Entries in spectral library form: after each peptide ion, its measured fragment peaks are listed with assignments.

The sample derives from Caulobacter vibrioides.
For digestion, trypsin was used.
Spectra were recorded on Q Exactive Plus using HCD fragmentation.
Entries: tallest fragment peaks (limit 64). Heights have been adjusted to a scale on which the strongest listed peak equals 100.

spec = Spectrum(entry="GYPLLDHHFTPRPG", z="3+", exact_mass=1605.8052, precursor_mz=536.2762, peak_list={120.081: (18, "Imm-F"), 129.102: 6, 136.076: (82, "Imm-Y"), 149.045: 6, 167.056: 26, 173.092: (8, "y2"), 175.090: 10, 175.119: 3, 183.149: (45, "internal PL-CO"), 187.144: 6, 191.085: 3, 193.097: (95, "a2"), 200.140: 3, 203.066: 16, 203.085: 19, 211.144: (26, "internal PL"), 219.080: 6, 221.091: (9, "b2"), 223.064: 6, 233.165: 5, 239.094: 11, 247.075: 3, 253.093: (8, "internal DH"), 275.125: (8, "internal HH"), 281.051: 3, 285.134: (3, "internal HF"), 299.062: 100, 316.097: 8, 334.106: 19, 344.976: 8, 357.189: 3, 359.029: 13, 366.176: (7, "internal LDH"), 405.144: 8, 406.214: (22, "y7 2+"), 415.036: 30, 426.246: (19, "y4"), 439.255: (12, "internal PLLD"), 457.239: 3, 462.911: (12, "y12 3+"), 474.743: (30, "y8 2+"), 479.233: 5, 503.106: 6, 503.239: (2, "internal LDHH"), 516.288: 3, 517.293: 6, 527.295: (20, "y5"), 532.254: (6, "y9 2+"), 548.319: 7, 576.314: (11, "internal PLLDH"), 579.793: (12, "y10-H2O 2+"), 588.322: 3, 588.799: (22, "y10 2+"), 630.338: 2, 636.333: (8, "y11-H2O 2+"), 645.342: (29, "y11 2+"), 674.362: (49, "y6"), 684.859: (7, "y12-H2O 2+"), 685.367: (8, "y12-H2O 2+ isotope"), 693.870: (26, "y12 2+"), 713.368: (6, "internal PLLDHH"), 811.422: (29, "y7"), 948.473: (9, "y8"), 1063.510: (8, "y9")})
Estimated probability: 99%

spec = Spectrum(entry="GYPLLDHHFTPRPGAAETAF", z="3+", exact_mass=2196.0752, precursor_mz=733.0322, peak_list={166.086: (100, "y1"), 173.092: (12, "internal TA"), 175.119: 13, 183.149: (17, "internal PL-CO"), 193.097: (97, "a2"), 211.144: (12, "internal PL"), 221.092: (10, "b2"), 237.123: (24, "y2"), 275.125: (7, "internal HH"), 290.146: (7, "a3"), 315.165: 6, 318.144: (7, "b3"), 439.255: (19, "internal PLLD"), 547.282: 9, 574.960: 20, 575.296: 25, 576.316: (17, "internal PLLDH"), 580.966: 6, 642.813: 6, 679.344: 5, 713.371: (11, "internal PLLDHH"), 715.370: 7, 750.374: 9, 755.900: 8, 757.375: 5, 762.392: 5, 769.876: (9, "y14 2+"), 796.402: (5, "b7"), 806.424: 5, 806.922: 5, 820.419: 30, 848.944: 11, 852.929: 5, 853.434: 6, 856.951: 8, 860.444: 7, 861.939: 36, 865.941: (5, "b16 2+"), 870.946: 19, 883.949: 7, 892.466: 8, 897.453: 13, 906.464: 38, 930.463: (17, "b17 2+"), 933.472: 5, 934.468: 6, 958.976: 5, 961.492: 6, 967.493: 7, 971.985: (20, "b18-H2O 2+"), 980.000: (6, "y18-H2O 2+"), 980.502: (10, "y18-NH3 2+"), 980.989: (16, "b18 2+"), 989.003: (31, "y18 2+"), 1002.510: 10, 1007.997: (5, "b19-NH3 2+"), 1016.510: (21, "y10"), 1016.993: 9, 1037.505: 13, 1117.559: (9, "y11"), 1150.588: 6, 1264.634: (11, "y12"), 1336.654: 12, 1401.694: (7, "y13")})
Estimated probability: 99%

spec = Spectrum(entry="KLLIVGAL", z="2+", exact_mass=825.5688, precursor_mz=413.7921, peak_list={72.082: (12, "Imm-V"), 84.081: (41, "Imm-K-NH3"), 86.097: (100, "Imm-L/I"), 87.045: 1, 89.060: 8, 101.071: (5, "internal GA-CO"), 101.108: (1, "a1"), 123.081: 1, 129.066: (11, "internal GA"), 129.102: (9, "internal VG-CO"), 132.102: (84, "y1"), 133.086: 6, 141.102: 1, 155.117: 1, 157.098: (2, "internal VG"), 157.134: 5, 183.149: 4, 185.164: 1, 197.165: 6, 199.180: (5, "internal LL-CO"), 203.139: (13, "y2"), 214.191: (1, "a2"), 224.176: (1, "b2-H2O"), 227.175: (6, "internal LL"), 228.134: (4, "internal VGA"), 228.157: 1, 242.186: (2, "b2"), 260.160: (2, "y3"), 270.181: (1, "internal IVG"), 284.215: (1, "b5 2+"), 313.225: 2, 337.260: (2, "b3-H2O"), 341.217: (3, "y4-H2O"), 355.270: (4, "b3"), 395.077: 2, 426.305: 1, 440.360: (2, "a4"), 468.357: (6, "b4"), 469.310: 1, 483.333: 1, 511.360: 2, 554.407: 1, 567.422: (3, "b5"), 568.412: 1, 577.745: 1, 582.398: 4, 596.428: 2, 600.410: 1, 624.445: (13, "b6"), 650.457: 2, 695.478: (11, "b7")})
Estimated probability: 99%